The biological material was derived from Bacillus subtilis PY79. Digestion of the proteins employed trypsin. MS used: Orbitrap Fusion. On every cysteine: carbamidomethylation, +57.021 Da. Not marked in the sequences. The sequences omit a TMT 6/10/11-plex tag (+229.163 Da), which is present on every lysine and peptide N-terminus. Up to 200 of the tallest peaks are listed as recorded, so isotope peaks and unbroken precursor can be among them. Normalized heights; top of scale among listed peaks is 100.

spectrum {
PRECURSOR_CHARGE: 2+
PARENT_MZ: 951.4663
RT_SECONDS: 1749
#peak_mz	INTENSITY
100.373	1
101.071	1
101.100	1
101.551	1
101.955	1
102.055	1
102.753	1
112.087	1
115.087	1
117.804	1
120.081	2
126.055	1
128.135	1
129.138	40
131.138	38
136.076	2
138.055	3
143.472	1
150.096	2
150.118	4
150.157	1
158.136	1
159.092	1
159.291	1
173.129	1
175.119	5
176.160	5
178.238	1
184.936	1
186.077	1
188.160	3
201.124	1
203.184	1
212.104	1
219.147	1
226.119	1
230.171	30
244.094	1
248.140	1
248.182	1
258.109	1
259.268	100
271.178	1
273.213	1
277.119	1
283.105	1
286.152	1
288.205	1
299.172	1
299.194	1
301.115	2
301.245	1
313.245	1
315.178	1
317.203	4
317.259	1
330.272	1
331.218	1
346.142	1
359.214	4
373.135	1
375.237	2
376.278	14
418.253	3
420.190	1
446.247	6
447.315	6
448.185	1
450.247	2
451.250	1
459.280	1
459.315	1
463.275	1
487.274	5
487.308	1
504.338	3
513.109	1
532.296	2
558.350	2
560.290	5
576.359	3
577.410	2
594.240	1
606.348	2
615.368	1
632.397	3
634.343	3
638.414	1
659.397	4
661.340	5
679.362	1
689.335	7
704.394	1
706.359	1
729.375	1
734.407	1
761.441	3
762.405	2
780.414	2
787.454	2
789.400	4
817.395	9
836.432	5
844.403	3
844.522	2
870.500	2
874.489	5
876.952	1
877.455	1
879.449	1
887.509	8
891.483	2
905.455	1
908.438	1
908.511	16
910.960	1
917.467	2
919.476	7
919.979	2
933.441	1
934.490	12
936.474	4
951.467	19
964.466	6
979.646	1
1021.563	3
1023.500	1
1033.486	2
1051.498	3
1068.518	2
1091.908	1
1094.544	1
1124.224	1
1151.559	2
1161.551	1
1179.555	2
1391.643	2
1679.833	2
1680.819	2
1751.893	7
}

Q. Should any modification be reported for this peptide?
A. Yes, list oxidation on M9.

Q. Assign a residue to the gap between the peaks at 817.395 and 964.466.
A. It works out to 147.071, which fits phenylalanine (F) (residue mass 147.068).

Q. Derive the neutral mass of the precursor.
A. The calculation (m/z − 1.00728) × 2 returns 1900.918 Da.

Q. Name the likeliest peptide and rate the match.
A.
* SENEQFSQM(ox)EAK - 99%

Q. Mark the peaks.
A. 101.071 Q immonium, 102.055 E immonium, 120.081 F immonium, 128.135 reporter, 129.138 reporter, 131.138 reporter, 230.171 tag ion, 317.203 b(1), 373.135 internal ENE, 376.278 y(1), 418.253 a(2), 446.247 b(2), 447.315 y(2), 532.296 a(3), 558.350 y(3)-H2O, 560.290 b(3), 576.359 y(3), 659.397 y(4)-CH4SO, 661.340 a(4), 689.335 b(4), 787.454 y(5)-CH4SO, 789.400 a(5), 817.395 b(5), 874.489 y(6)-CH4SO, 919.476 prec-CH4SO^2, 919.979 prec-CH4SO^2 isotope, 964.466 b(6), 1021.563 y(7)-CH4SO, 1023.500 a(7), 1033.486 b(7)-H2O, 1051.498 b(7), 1151.559 a(8), 1161.551 b(8)-H2O, 1179.555 b(8), 1391.643 b(10)-CH4SO

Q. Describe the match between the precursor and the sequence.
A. The error is -3.3 ppm relative to the theoretical m/z of 951.4694.

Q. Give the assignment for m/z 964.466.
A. m/z 964.466 is assigned as b(6), that is, the first 6 residues (SENEQF), charge 1+.

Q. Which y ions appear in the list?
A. y1, y2 and y3.

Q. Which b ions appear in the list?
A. b1, b2, b3, b4, b5, b6, b7 and b8.